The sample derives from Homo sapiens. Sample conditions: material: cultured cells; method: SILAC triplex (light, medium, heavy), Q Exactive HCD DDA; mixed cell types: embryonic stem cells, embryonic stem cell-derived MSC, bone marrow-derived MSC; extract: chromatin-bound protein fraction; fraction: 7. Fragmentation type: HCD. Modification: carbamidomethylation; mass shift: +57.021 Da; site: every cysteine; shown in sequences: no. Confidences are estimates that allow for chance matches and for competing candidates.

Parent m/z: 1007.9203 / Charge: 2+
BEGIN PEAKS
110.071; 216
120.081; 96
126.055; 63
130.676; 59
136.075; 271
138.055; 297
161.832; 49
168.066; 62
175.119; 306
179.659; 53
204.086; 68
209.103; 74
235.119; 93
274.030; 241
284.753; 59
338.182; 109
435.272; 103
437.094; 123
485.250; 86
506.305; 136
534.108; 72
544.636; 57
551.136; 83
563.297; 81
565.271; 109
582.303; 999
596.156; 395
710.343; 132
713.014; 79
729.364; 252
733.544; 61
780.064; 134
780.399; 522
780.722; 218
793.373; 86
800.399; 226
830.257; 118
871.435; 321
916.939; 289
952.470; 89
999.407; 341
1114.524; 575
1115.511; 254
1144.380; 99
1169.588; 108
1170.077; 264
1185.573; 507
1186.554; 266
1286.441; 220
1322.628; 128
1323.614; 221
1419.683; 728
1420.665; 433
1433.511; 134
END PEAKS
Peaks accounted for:
| m/z | ion |
|---|---|
| 175.119 | y1 +R |
| 338.182 | y2 +Y |
| 485.250 | y3 +F |
| 582.303 | y4 +P |
| 729.364 | y5 +F |
| 800.399 | y6 +A |
| 871.435 | y7 +A |
| 1114.524 | y9 +NE |
| 1185.573 | y10 +A |
| 1322.628 | y11 +H |
| 1419.683 | y12 +P |
| 710.343 | y12^2+ |
| 565.271 | y4-NH3 |
| 999.407 | p-NH3^2+ |
| 209.103 | int(HA) |
| 235.119 | int(PH) |
| 110.071 | Imm-H |
| 120.081 | Imm-F |
| 136.075 | Imm-Y |
Call: (+43.01)-NYN(+0.98)CPHANEAAFPFYR 0.45; (+43.01)-N(+0.98)YNCPHANEAAFPFYR 0.35; (+43.01)-NYNCPHANEAAFPFYR picked at isotope +1 0.10
Protein: CCN family member 1 (CCN1, O00622)
Species: Homo sapiens
Precursor neutral mass: 2013.826 Da